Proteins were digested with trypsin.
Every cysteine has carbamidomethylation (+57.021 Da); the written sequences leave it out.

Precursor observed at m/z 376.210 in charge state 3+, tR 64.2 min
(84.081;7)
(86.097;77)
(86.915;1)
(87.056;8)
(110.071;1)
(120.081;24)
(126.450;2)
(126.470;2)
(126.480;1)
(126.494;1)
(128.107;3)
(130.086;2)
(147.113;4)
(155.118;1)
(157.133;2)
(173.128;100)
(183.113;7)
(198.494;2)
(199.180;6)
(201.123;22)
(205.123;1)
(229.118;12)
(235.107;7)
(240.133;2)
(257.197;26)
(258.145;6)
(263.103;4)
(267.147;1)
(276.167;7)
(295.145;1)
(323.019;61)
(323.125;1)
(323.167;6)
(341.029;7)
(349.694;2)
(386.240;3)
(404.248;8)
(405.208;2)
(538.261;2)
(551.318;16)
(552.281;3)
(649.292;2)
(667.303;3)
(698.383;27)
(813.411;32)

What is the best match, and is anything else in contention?
#1 SLLDFFKEK - 0.99

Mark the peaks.
y1 (147.113), y3 (404.248), y4 (551.318), y4 2+ (276.167), y5 (698.383), y5 2+ (349.694), y6 (813.411), b2 (201.123), y1-NH3 (130.086), y2-H2O (258.145), y3-H2O (386.240), b2-H2O (183.113), a2 (173.128), internal LD (229.118), internal DF-CO (235.107), internal DF (263.103), internal FF-CO (267.147), internal FF (295.145), internal DFFK (538.261), internal FFKE (552.281), imm K-NH3 (84.081), imm L/I (86.097), imm F (120.081)

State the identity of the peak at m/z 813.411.
m/z 813.411, ion y6, the last 6 residues (DFFKEK), charge 1+.

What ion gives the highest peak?
m/z 173.128 = a2; the first 2 residues (SL), charge 1+, minus CO.